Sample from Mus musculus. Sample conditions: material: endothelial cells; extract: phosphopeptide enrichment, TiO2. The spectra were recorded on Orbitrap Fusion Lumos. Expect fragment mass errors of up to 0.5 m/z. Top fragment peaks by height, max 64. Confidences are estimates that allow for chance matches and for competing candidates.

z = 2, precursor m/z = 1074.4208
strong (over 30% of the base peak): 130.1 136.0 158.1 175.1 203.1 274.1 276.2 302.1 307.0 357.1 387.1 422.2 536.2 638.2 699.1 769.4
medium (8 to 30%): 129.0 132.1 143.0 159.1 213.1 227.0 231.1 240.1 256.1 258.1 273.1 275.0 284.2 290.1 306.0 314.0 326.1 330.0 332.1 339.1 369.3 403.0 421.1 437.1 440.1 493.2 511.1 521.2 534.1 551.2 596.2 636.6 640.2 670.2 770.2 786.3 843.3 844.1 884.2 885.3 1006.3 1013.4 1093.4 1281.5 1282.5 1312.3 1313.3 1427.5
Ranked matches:
1. MVGS[Phospho]PDTVGMSYGSYMEEK (strong, 95%)
2. MVGSPDT[Phospho]VGMSYGSYMEEK (very weak, 5%)
Too few site-determining ions to place the modification firmly.
Formula: C87H135N20O35PS3; Explained intensity: 41%; Bonds covered: 9 of 18; Protein: Transcriptional regulator ERG (Erg, P81270); Protein positions: 100-118; Residues the ladder does not order: M1-V2, G3-V8, G9-M10, M16-E17, E18-K19
Peak annotations (top candidate):
mz,ion
276.2,y2+
536.2,y4+
699.1,y5+
786.3,y6+
843.3,y7+
1006.3,y8+
1093.4,y9+
1281.5,y11+
231.1,b2+
129.0,y1-H2O+
130.1,y1-NH3+
258.1,y2-H2O+
387.1,y3-H2O+
213.1,b2-H2O+
357.1,b4-H3PO4+
437.1,b4-H2O+
534.1,b5-H2O+
670.2,b7-H3PO4+
769.4,b8-H3PO4+
203.1,a2+
136.0,imm. Y
770.2,b8-H3PO4+ 13C
1282.5,y11+ 13C